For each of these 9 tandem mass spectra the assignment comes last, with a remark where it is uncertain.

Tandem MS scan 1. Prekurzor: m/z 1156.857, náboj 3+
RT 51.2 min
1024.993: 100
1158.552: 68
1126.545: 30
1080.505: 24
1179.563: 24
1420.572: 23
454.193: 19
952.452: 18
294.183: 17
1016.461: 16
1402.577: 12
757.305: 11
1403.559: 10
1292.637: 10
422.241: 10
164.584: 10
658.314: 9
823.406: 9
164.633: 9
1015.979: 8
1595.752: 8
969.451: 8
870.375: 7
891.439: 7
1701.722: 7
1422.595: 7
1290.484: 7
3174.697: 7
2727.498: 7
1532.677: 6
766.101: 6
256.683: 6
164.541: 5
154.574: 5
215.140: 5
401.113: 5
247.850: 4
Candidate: QGEETLSC(+57.02)SEEGLPGPSDSSELVQEC(+57.02)LQQFK - 90%
Formula: C143H226N38O58S2
Calculated mass: 3467.5345 Da
Cleavages seen: 10 of 30
What each peak is: 294.18 = y2, 422.24 = y3, 454.19 = internal PGPSD, 658.31 = b6, 823.41 = y6, 952.45 = y7, 1015.98 = y18-H2O++, 1016.46 = y18-NH3++, 1024.99 = y18++, 1080.51 = y8, 1179.56 = y9, 1290.48 = b12-NH3, 1292.64 = y10, 1402.58 = b13-H2O, 1403.56 = b13-NH3, 1420.57 = b13, 1595.75 = y13

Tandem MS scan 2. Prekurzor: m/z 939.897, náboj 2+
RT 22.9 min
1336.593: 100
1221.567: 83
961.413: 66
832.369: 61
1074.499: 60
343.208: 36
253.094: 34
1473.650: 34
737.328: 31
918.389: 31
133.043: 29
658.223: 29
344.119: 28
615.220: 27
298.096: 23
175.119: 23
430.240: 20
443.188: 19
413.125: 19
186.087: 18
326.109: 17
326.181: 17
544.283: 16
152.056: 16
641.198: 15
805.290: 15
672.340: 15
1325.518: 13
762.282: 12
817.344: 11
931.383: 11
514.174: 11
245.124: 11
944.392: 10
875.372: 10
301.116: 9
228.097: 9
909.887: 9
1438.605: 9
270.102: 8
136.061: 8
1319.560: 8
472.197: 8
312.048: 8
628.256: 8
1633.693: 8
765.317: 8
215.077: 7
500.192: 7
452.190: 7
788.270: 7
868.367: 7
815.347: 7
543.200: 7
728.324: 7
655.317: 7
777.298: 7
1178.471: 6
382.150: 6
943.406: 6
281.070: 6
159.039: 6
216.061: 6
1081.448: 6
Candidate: (+43.01)-TTC(+57.02)HDFLEC(+57.02)QNSPAR - 99%
Formula: C75H115N25O28S2
Calculated mass: 1877.7785 Da
Cleavages seen: 12 of 14
What each peak is: 133.04 = immonium C(cam), 175.12 = y1, 228.10 = b2-H2O, 253.09 = internal HD, 270.10 = internal C(+57.02)H-CO, 298.10 = internal C(+57.02)H, 326.18 = y3-NH3, 343.21 = y3, 413.13 = internal C(+57.02)HD, 430.24 = y4, 514.17 = internal TC(+57.02)HD, 543.20 = b4, 544.28 = y5, 655.32 = y6-NH3, 658.22 = b5, 672.34 = y6, 728.32 = y12-H2O++, 737.33 = y12++, 777.30 = a6, 805.29 = b6, 815.35 = y7-NH3, 817.34 = y13++, 832.37 = y7, 931.38 = precursor-NH3++, 943.41 = y8-H2O, 944.39 = y8-NH3, 961.41 = y8, 1074.50 = y9, 1221.57 = y10, 1319.56 = y11-NH3, 1336.59 = y11, 1473.65 = y12, 1633.69 = y13

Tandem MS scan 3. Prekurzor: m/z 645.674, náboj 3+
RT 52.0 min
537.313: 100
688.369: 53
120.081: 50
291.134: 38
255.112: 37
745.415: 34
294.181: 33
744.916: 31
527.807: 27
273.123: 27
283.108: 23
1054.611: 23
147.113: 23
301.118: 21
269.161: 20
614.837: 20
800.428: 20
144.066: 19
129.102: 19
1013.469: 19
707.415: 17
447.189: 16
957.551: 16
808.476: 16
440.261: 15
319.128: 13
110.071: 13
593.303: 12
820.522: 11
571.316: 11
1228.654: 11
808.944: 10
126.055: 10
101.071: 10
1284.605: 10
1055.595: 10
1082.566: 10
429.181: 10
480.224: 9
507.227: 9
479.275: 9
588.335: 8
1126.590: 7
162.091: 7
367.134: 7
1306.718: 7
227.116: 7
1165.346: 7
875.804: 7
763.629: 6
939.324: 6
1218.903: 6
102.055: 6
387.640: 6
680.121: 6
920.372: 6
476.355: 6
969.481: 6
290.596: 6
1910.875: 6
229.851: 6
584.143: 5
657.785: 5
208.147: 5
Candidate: (+42.01)-EFQLFSSPHGKDLLFK - 99%
Formula: C92H135N21O25
Calculated mass: 1933.9938 Da
Cleavages seen: 9 of 15
What each peak is: 101.07 = immonium Q, 102.06 = immonium E, 110.07 = immonium H, 120.08 = immonium F, 129.10 = y1-H2O, 144.07 = a1, 147.11 = y1, 291.13 = a2, 294.18 = y2, 301.12 = b2-H2O, 319.13 = b2, 429.18 = b3-H2O, 447.19 = b3, 479.28 = y8++, 527.81 = y9++, 571.32 = y10++, 614.84 = y11++, 688.37 = y12++, 744.92 = y13++, 745.42 = y13++ isotope, 800.43 = y14-NH3++, 808.94 = y14++, 957.55 = y8, 1054.61 = y9, 1228.65 = y11

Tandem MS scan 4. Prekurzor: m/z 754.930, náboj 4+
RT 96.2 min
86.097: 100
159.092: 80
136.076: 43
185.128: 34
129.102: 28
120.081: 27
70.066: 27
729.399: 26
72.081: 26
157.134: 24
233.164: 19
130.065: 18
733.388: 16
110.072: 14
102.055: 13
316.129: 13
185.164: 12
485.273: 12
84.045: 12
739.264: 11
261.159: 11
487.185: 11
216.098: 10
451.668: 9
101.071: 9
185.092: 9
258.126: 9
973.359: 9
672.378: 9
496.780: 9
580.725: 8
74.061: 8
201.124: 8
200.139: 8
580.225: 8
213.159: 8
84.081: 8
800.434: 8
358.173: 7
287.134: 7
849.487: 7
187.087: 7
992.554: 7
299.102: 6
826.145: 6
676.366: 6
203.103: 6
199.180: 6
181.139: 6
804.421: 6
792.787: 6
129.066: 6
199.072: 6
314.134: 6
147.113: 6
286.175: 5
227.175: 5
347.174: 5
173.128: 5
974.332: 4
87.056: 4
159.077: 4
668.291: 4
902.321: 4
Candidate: LATNAAVTVLRVDQIIM(+15.99)AKPAGGPKPPSGK - 60%; or another sequence or form - 40%
What each peak is: 70.07 = immonium P, 72.08 = immonium V, 74.06 = y1++, 84.05 = immonium Q-NH3, 84.08 = immonium K-NH3, 86.10 = immonium L/I, 87.06 = immonium N, 101.07 = immonium Q, 129.10 = y1-H2O, 147.11 = y1, 157.13 = a2, 185.13 = b2, 286.18 = b3, 287.13 = internal ATN, 347.17 = internal M(+15.99)AK, 358.17 = internal ATNA, 485.27 = y5, 496.78 = y11++, 792.79 = y23+++, 849.49 = y25+++, 992.55 = y11

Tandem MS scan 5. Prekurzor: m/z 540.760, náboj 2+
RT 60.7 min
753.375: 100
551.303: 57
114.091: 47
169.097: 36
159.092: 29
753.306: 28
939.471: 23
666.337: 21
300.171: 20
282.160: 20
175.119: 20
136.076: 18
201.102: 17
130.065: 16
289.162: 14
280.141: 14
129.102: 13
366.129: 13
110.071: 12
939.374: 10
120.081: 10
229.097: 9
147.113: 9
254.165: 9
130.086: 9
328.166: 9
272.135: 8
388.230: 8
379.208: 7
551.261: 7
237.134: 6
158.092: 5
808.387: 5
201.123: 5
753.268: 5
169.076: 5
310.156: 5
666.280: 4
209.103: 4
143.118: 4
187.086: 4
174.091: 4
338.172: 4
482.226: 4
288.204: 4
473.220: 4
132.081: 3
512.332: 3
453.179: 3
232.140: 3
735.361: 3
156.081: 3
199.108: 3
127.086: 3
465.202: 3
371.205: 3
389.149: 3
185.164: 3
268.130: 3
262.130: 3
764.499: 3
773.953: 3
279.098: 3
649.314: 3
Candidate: (+42.01)-VWSDYVGGR - 99%
Formula: C49H69N13O15
Calculated mass: 1079.5036 Da
Cleavages seen: 5 of 8
What each peak is: 114.09 = a1, 136.08 = immonium Y, 158.09 = y1-NH3, 159.09 = immonium W, 175.12 = y1, 232.14 = y2, 272.14 = y3-NH3, 289.16 = y3, 300.17 = a2, 310.16 = b2-H2O, 328.17 = b2, 366.13 = internal SDY, 371.21 = y4-NH3, 388.23 = y4, 389.15 = internal WSD

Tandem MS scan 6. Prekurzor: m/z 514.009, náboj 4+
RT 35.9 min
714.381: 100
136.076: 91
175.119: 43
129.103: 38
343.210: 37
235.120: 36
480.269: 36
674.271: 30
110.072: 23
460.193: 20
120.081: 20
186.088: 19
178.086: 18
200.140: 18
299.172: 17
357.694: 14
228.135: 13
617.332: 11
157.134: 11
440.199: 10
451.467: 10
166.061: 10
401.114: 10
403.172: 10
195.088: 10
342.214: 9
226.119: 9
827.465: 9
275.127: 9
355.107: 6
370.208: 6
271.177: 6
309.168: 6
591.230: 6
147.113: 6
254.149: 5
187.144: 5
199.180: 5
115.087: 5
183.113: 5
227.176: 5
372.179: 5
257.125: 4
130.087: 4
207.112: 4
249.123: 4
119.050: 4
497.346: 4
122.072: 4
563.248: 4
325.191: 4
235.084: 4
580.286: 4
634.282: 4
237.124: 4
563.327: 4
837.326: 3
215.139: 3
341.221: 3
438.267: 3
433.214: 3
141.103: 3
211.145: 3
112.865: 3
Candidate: (+42.01)-GHPAGMTYAANILPHHPAR - 90%
Formula: C91H137N29O24S
Calculated mass: 2052.0112 Da
Cleavages seen: 6 of 18
What each peak is: 110.07 = immonium H, 136.08 = immonium Y, 175.12 = y1, 186.09 = internal AN, 199.18 = internal IL-CO, 200.14 = internal NI-CO, 211.15 = internal LP, 226.12 = internal PAG, 227.18 = internal IL, 228.14 = internal NI, 235.12 = internal HP, 257.13 = internal AAN, 275.13 = internal HH, 299.17 = internal ANI, 309.17 = y5++, 341.22 = internal NIL, 343.21 = y3, 357.69 = y6++, 370.21 = internal AANI, 372.18 = internal PHH, 480.27 = y4, 617.33 = y5, 714.38 = y6, 827.47 = y7

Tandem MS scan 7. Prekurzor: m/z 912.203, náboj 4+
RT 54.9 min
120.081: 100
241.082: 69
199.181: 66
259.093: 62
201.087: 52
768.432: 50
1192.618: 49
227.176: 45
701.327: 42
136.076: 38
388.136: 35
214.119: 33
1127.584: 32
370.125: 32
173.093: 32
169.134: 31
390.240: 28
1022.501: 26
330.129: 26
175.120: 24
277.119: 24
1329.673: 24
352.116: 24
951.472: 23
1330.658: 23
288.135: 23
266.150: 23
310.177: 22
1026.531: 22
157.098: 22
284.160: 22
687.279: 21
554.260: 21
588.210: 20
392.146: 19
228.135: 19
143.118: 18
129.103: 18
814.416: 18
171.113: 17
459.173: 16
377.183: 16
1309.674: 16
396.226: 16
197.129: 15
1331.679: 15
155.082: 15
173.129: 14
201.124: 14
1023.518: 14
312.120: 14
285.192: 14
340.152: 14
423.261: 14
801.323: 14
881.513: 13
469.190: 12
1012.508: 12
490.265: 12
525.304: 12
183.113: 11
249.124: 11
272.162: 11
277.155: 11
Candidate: AEEEEVGGVQPVSIQAFASSSTLHGLAHIFSYER - 90%
Formula: C161H245N43O54
Calculated mass: 3644.7747 Da
Cleavages seen: 15 of 33
What each peak is: 120.08 = immonium F, 136.08 = immonium Y, 173.09 = a2, 175.12 = y1, 201.09 = b2, 214.12 = internal VGG, 266.15 = internal PVS-H2O, 284.16 = internal PVS, 312.12 = b3-H2O, 330.13 = b3, 370.13 = internal EEE-H2O, 377.18 = internal AFAS, 388.14 = internal EEE, 459.17 = b4, 525.30 = internal PVSIQ, 554.26 = y4, 588.21 = b5, 687.28 = b6, 701.33 = y5, 801.32 = b8, 814.42 = y6, 951.47 = y7, 1022.50 = y8, 1192.62 = y10, 1309.67 = y24++, 1329.67 = y11

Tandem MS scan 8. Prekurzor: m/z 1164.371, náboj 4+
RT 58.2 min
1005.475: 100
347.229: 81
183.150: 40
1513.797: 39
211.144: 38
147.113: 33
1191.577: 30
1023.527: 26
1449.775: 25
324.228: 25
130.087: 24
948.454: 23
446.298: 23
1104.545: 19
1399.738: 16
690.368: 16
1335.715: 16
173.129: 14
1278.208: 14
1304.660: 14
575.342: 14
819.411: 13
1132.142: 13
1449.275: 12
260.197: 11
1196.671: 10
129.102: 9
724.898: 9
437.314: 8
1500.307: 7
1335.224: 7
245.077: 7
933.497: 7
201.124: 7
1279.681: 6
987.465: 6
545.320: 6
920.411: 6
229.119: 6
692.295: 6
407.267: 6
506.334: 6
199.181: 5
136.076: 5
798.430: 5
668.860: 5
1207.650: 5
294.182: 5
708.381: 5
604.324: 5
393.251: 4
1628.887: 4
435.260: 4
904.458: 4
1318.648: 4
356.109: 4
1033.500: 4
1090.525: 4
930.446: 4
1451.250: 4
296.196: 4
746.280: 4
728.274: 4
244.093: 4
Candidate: RQFIYSLDLAQLFIWVLREYNEVEPIILSVGEEDEVSIK at M+1 - 90%
Formula: C216H334N50O64
Calculated mass: 4652.4418 Da
Cleavages seen: 26 of 38
What each peak is: 129.10 = y1-H2O, 130.09 = y1-NH3, 136.08 = immonium Y, 147.11 = y1, 173.13 = internal SL-CO, 183.15 = internal PI-CO, 201.12 = internal SL, 211.14 = internal PI, 229.12 = internal LD, 244.09 = internal NE, 245.08 = internal ED, 260.20 = y2, 324.23 = internal PII, 347.23 = y3, 437.31 = internal PIIL, 446.30 = y4, 545.32 = b4, 575.34 = y5, 604.32 = b10++, 690.37 = y6, 708.38 = b5, 724.90 = b12++, 798.43 = b13++, 819.41 = y7, 930.45 = y8-H2O, 933.50 = b22+++, 948.45 = y8, 987.47 = y9-H2O, 1005.48 = y9, 1023.53 = b8, 1104.55 = y10, 1132.14 = b18++, 1191.58 = y11, 1196.67 = b19++, 1207.65 = b10, 1278.21 = b20++, 1304.66 = y12, 1335.22 = b21++, 1335.72 = b11, 1399.74 = b22++, 1449.28 = b23++, 1449.78 = b23++ isotope, 1513.80 = b24++

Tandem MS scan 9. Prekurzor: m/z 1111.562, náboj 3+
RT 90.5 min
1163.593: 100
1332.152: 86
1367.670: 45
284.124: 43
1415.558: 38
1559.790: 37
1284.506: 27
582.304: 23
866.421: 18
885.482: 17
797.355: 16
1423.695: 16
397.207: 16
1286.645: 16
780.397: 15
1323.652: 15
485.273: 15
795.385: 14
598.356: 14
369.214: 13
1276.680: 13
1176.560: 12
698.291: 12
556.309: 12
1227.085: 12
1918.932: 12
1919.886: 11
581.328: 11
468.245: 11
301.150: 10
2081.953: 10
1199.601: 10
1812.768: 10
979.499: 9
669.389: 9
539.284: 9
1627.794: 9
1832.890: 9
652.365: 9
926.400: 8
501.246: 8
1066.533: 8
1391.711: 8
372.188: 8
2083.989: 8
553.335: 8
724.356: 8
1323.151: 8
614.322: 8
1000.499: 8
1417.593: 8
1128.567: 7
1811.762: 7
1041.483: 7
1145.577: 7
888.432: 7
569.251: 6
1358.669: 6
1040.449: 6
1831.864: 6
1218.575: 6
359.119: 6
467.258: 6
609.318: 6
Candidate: LALSNVAPLTGNVYSGFGFHSAQDSALLYYR at M+1 - 90%
Formula: C153H227N39O45
Calculated mass: 3330.6673 Da
Cleavages seen: 16 of 30
What each peak is: 301.15 = internal SNV, 369.21 = internal PLTG, 372.19 = internal SNVA, 501.25 = y3, 581.33 = b6-NH3, 598.36 = b6, 614.32 = y4, 652.37 = b7-NH3, 669.39 = b7, 885.48 = y7, 1000.50 = y8, 1041.48 = y18++, 1128.57 = y9, 1176.56 = y21++, 1199.60 = y10, 1218.58 = y22-NH3++, 1227.09 = y22++, 1286.65 = y11, 1323.15 = y24-H2O++, 1323.65 = y24-NH3++, 1332.15 = y24++, 1358.67 = y25-H2O++, 1367.67 = y25++, 1423.70 = y12, 1627.79 = y14, 1831.86 = y16, 1918.93 = y17, 2081.95 = y18

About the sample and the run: Derived from Homo sapiens. The digestion used trypsin. Fragmented using HCD.